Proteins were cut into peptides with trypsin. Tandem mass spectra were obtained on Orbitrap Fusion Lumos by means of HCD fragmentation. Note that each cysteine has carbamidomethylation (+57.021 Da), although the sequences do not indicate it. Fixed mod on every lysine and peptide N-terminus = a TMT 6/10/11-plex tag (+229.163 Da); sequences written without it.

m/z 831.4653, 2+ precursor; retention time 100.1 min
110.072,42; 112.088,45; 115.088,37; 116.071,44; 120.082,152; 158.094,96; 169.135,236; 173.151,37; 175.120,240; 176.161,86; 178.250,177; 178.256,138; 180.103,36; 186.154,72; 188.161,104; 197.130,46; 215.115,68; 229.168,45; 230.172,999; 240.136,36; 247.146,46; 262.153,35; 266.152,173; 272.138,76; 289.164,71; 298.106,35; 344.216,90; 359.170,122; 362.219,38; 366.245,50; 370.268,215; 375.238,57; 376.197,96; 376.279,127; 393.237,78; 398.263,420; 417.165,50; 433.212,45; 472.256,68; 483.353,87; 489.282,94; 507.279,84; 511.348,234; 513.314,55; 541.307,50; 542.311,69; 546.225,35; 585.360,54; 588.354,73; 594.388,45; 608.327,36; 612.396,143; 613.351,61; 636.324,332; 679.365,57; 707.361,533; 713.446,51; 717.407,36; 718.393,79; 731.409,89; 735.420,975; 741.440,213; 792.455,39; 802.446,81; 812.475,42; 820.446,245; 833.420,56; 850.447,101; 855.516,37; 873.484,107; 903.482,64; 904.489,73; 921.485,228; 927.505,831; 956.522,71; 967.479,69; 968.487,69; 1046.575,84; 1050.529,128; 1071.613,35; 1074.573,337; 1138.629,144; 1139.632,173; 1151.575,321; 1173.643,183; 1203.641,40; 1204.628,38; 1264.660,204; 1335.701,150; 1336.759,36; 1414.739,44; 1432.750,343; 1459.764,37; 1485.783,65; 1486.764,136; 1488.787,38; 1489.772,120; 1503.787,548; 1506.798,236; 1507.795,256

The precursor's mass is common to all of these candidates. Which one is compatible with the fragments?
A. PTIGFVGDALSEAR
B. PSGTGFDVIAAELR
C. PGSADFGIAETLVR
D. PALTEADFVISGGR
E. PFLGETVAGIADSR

D. Matches among the b and y ions: 2 for A, 2 for B, 3 for C, 20 for D and 3 for E.

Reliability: confident, 99%
Peak labels:
112.088 → immonium R-17
120.082 → immonium F
158.094 → y1-17
175.120 → y1
215.115 → y2-17
230.172 → intact tag
247.146 → int. FV
272.138 → y3-17
289.164 → y3
359.170 → y4-17
370.268 → a2
376.197 → y4
398.263 → b2
417.165 → int. TEAD
433.212 → int. ADFV
472.256 → y5-17
483.353 → a3
489.282 → y5
511.348 → b3
588.354 → y6
594.388 → b4-18
612.396 → b4
713.446 → a5
717.407 → y7-18
718.393 → y7-17
735.420 → y7
741.440 → b5
812.475 → b6
833.420 → y8-17
850.447 → y8
903.482 → y9-18
904.489 → y9-18+i
921.485 → y9
927.505 → b7
1046.575 → a8
1050.529 → y10
1074.573 → b8
1151.575 → y11
1173.643 → b9
1264.660 → y12
1335.701 → y13